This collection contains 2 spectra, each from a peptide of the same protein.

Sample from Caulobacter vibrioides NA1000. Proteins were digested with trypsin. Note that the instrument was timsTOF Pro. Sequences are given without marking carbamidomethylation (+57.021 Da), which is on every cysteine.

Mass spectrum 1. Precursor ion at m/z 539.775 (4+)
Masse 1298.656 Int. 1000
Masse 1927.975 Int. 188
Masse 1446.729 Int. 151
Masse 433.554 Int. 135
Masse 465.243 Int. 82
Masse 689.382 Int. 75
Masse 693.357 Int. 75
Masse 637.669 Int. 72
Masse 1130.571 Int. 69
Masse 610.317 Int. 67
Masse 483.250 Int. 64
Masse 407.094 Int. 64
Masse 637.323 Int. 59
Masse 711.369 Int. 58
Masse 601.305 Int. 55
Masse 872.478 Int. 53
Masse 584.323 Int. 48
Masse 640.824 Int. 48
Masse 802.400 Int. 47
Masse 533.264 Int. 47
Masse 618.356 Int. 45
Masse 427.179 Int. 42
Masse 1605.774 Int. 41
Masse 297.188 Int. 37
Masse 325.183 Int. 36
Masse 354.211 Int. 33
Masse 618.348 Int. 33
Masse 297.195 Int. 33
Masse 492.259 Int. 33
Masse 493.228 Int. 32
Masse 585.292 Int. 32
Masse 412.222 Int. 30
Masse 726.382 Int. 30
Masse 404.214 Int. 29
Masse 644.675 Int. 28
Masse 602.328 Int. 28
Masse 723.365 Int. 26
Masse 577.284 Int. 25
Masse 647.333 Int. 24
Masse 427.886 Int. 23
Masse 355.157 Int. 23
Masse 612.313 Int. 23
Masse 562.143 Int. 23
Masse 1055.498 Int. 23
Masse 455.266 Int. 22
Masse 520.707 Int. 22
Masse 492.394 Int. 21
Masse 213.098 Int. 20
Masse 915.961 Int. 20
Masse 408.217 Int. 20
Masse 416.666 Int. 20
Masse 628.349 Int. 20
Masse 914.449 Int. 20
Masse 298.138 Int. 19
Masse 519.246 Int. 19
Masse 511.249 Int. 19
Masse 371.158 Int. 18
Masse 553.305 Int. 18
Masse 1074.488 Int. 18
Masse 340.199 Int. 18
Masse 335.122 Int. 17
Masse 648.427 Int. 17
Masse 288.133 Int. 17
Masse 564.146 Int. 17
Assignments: 298.138 internal PAE, 404.214 y4, 427.179 internal PAEE, 433.554 y12+++, 492.259 y9-H2O++, 519.246 y5, 601.305 y11++, 610.317 b7, 640.824 y12-H2O++, 647.333 y6, 693.357 b8-H2O, 711.369 b8, 723.365 y13++, 802.400 y15++, 872.478 y8, 915.961 y18++, 1130.571 y10, 1298.656 y12, 1927.975 y19
Match: VEPGGLGTFPAEEPKKDDAAK, 99%

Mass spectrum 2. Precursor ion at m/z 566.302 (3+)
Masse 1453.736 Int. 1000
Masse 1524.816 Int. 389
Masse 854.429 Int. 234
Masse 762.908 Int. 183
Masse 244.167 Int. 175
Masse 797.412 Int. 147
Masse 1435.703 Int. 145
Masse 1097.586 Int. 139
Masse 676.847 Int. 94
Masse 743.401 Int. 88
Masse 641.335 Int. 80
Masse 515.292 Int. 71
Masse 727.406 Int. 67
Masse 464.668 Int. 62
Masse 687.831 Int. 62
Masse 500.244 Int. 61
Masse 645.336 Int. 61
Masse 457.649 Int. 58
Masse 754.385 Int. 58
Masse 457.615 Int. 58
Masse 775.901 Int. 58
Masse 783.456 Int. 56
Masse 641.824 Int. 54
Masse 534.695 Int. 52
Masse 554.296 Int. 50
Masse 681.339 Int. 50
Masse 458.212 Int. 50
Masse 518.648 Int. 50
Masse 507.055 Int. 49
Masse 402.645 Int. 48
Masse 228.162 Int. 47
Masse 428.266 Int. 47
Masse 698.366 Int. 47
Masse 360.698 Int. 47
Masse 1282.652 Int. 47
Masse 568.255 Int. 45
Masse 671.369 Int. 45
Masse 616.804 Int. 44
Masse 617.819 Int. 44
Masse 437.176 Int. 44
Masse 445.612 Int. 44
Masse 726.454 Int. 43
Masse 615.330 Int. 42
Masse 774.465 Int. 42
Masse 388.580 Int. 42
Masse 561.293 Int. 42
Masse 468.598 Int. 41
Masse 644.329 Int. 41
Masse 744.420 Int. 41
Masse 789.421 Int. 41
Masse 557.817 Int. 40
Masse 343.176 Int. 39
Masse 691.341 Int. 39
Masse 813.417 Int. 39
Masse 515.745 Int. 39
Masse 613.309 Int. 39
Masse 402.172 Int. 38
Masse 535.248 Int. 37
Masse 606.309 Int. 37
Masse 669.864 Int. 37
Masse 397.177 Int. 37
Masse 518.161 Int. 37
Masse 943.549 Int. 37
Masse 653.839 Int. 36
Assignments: 244.167 y2, 500.244 internal VERD, 515.292 y4, 644.329 y5, 669.864 b13++, 727.406 y13++, 743.401 y6, 754.385 b8, 762.908 y14++, 775.901 b15++, 789.421 y15-H2O++, 1097.586 y10, 1435.703 b14-H2O, 1453.736 b14, 1524.816 y14
Match: TAANNKGPTVVERDPK, 99%

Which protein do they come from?
Membrane alanine aminopeptidase (CCNA_01202, A0A0H3C5Y0).

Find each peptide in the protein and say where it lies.
TAANNKGPTVVERDPK (628-643), VEPGGLGTFPAEEPKKDDAAK (787-807).

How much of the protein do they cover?
Of 807 residues, they cover 37 (5%).